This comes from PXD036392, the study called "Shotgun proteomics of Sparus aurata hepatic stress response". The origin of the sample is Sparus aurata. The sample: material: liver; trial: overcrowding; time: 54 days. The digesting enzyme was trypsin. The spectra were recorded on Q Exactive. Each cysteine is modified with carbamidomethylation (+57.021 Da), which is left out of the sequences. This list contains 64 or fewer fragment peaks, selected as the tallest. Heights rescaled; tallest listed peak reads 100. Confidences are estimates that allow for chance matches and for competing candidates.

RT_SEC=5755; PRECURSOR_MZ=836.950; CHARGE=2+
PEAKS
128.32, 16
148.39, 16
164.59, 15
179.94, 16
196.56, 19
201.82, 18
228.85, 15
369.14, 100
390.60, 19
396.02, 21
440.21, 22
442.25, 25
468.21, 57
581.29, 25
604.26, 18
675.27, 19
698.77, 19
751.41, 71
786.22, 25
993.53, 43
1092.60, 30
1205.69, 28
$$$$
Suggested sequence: (pyro)-QEQVLVLEPQHELK - 0.90
Formula: C75H121N19O24; Intensity explained: 59%; Bonds covered: 5 of 13; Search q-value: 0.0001; Source protein: VAMP associated protein B and C (VAPB, A0A671VWK3); Observed mass: 1671.885 Da
Identified fragments: 369.14 b3, 440.21 a4, 468.21 b4, 581.29 b5, 751.41 y6, 993.53 y8, 1092.60 y9, 1205.69 y10